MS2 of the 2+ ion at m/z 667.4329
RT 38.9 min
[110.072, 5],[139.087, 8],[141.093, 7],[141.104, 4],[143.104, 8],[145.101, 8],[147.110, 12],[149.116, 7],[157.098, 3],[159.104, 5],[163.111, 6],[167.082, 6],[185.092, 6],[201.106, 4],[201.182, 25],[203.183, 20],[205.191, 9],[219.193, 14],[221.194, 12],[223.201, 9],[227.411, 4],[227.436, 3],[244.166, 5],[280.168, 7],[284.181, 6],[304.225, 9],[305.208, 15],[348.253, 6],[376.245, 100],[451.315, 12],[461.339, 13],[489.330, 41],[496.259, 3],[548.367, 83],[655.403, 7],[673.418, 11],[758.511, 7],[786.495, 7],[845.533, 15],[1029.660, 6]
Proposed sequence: [iTRAQ8plex]-ALPSIPK[iTRAQ8plex]
Confidence in the match: very high
Mods: an iTRAQ 8-plex tag on the N-terminus and an iTRAQ 8-plex tag on K7
Monoisotopic mass: 1332.8590 Da
Precursor error: -5.8 ppm
Share of listed intensity explained: 60%
Backbone bonds with an ion: 5 of 6
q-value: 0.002
Observed mass: 1332.851 Da
Peak identities:
[110.072, 5] [?],[139.087, 8] [?],[141.093, 7] [?],[141.104, 4] [?],[143.104, 8] [?],[145.101, 8] [?],[147.110, 12] [?],[149.116, 7] [?],[157.098, 3] [?],[159.104, 5] [?],[163.111, 6] [?],[167.082, 6] [internal PS-H2O],[185.092, 6] [internal PS],[201.106, 4] [?],[201.182, 25] [?],[203.183, 20] [?],[205.191, 9] [?],[219.193, 14] [?],[221.194, 12] [?],[223.201, 9] [?],[227.411, 4] [?],[227.436, 3] [?],[244.166, 5] [?],[280.168, 7] [?],[284.181, 6] [?],[304.225, 9] [?],[305.208, 15] [intact tag],[348.253, 6] [a1],[376.245, 100] [b1],[451.315, 12] [y1],[461.339, 13] [a2],[489.330, 41] [b2],[496.259, 3] [?],[548.367, 83] [y2],[655.403, 7] [b4-H2O],[673.418, 11] [b4],[758.511, 7] [?],[786.495, 7] [b5],[845.533, 15] [y5],[1029.660, 6] [?]

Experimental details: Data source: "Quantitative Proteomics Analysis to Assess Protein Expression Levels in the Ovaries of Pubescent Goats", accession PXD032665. Organism of origin: Capra hircus. Sample details: strain: Anhui white goat; material: ovary; itraq mix: prepubertal and pubertal ovaries. The proteins had been digested by trypsin. The peptides were measured on Q Exactive HF.